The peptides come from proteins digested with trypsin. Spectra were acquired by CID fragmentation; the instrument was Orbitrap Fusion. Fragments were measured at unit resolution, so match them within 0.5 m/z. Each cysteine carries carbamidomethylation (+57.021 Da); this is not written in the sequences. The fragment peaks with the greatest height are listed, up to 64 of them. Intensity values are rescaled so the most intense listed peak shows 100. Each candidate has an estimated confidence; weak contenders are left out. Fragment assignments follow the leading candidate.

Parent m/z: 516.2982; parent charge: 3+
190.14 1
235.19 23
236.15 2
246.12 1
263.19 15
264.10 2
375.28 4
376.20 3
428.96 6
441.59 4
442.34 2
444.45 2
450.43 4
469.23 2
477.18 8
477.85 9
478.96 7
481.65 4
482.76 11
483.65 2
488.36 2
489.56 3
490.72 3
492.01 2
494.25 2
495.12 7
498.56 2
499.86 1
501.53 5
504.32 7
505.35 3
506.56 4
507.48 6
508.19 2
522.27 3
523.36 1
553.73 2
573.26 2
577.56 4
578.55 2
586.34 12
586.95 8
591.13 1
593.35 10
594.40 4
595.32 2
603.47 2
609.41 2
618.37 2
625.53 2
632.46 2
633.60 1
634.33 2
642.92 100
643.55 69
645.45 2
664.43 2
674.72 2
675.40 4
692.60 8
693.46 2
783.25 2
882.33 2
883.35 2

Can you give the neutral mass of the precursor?
Applying (m/z − 1.00728) × 3 yields 1545.873 Da.

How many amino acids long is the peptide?
Peptide length = 14 residues.

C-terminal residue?
Arginine (R)

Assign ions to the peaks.
y3 +SLR at 375.28, y8^2+ at 450.43, y12^2+ at 642.92, y13^2+ +V at 692.60, b2 +YV at 263.19, b4 +IQ at 504.32, a2 at 235.19, y11^2+ or y5-NH3 at 586.34, b4 isotope at 505.35

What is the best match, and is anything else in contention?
{"YVIQSGPAKDLSLR": 0.99}

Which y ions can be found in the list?
y3, y8, y12 and y13.

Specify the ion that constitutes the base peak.
At m/z 642.92: y12^2+, corresponding to the last 12 residues (IQSGPAKDLSLR), charge 2+.